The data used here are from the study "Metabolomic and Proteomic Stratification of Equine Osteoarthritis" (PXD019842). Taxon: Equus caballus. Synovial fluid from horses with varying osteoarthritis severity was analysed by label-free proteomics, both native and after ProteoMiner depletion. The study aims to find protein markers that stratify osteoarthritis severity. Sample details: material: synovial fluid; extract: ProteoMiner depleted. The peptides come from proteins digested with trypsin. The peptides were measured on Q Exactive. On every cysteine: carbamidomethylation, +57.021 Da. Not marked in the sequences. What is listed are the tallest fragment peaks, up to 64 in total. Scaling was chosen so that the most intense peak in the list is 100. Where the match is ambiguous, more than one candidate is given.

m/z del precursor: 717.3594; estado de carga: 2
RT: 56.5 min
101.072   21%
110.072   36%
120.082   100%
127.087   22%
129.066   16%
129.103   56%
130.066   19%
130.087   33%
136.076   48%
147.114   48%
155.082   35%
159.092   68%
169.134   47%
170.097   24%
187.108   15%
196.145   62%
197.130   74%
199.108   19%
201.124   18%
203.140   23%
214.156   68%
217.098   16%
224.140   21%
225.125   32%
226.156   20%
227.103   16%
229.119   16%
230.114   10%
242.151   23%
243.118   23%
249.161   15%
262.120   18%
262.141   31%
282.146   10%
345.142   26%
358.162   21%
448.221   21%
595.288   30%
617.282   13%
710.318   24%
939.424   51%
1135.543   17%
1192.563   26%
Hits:
#1 QLGPVTQDFWDK: 0.99
Calculated mass: 1432.6987 Da
Error: +3.9 ppm
Explained intensity: 68%
Backbone bonds with an ion: 8 of 11
Residues the ladder does not order: Q1-L2, P4-V5, T6-Q7
Peak labels:
| m/z | ion |
|---|---|
| 120.08 | F immonium |
| 197.13 | PV internal |
| 159.09 | W immonium |
| 214.16 | a2 |
| 129.10 | y1-H2O |
| 939.42 | y7 |
| 147.11 | y1 |
| 169.13 | PV-CO internal |
| 155.08 | GP internal |
| 130.09 | y1-NH3 |
| 225.13 | b2-NH3 |
| 262.14 | y2 |
| 595.29 | y4 |
| 345.14 | TQD internal |
| 1192.56 | y10 |
| 710.32 | y5 |
| 242.15 | b2 |
| 127.09 | GP-CO internal |
| 224.14 | b2-H2O |
| 448.22 | y3 |
| 101.07 | a1 |
| 201.12 | VT internal |
| 1135.54 | y9 |
| 230.11 | TQ internal |
| 282.15 | b3-NH3 |